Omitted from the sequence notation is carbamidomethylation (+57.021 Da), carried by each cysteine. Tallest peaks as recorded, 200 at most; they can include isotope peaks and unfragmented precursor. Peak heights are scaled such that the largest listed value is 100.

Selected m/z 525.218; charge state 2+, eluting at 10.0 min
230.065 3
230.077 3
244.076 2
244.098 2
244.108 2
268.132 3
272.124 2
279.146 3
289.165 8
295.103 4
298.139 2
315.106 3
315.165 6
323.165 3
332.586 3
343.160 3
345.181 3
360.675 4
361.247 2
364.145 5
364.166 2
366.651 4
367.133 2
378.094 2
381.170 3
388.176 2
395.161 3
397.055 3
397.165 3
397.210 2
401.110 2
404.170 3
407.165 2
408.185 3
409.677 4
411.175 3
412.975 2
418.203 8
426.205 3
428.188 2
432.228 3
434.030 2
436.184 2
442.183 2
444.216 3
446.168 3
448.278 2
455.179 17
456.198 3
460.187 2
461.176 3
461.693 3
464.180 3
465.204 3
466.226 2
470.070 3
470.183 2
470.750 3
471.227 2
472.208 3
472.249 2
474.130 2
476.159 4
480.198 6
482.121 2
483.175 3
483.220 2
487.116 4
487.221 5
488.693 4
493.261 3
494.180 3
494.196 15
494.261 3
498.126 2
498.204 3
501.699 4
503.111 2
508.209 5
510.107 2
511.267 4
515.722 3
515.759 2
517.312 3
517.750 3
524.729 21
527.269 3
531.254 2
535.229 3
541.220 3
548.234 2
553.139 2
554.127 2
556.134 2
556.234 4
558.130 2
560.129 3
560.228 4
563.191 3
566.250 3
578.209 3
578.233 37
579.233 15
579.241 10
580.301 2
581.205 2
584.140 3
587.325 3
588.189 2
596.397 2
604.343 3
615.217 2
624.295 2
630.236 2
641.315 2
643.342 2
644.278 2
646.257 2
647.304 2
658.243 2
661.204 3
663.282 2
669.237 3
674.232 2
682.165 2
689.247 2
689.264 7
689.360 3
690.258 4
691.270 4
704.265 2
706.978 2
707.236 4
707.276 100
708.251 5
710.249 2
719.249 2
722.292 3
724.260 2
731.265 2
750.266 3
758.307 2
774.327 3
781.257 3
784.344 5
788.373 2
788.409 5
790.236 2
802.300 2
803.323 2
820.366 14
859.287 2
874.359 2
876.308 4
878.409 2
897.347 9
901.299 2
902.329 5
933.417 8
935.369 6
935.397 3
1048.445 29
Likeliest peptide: GGDLECENR (prob. 99%)
Molecular formula: C39H64N14O18S
Share of listed intensity explained: 32%
Bond coverage: 6 of 8
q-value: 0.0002
From protein: Uncharacterized isomerase CC_3221 (CC_3221, Q9A3I3)
Protein positions: 242-250
Order not fixed by the main ion series: N8-R9
Fragment matches: 289.165 -> y2 +NR; 418.203 -> y3 +E; 578.233 -> y4 +C; 707.276 -> y5 +E; 820.366 -> y6 +L; 935.397 -> y7 +D; 230.077 -> b3 +GGD; 343.160 -> b4 +L; 472.208 -> b5 +E; 560.228 -> y4-18; 689.264 -> y5-18; 690.258 -> y5-17; 803.323 -> y6-17; 315.165 -> a4; 579.233 -> y4 13C; 579.241 -> y4 13C

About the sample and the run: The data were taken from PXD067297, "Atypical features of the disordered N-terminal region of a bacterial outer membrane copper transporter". The sample material stems from Caulobacter vibrioides NA1000. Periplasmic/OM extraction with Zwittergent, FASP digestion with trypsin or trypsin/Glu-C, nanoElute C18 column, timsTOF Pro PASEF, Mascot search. Enzyme used for proteolysis: trypsin. Run on timsTOF Pro.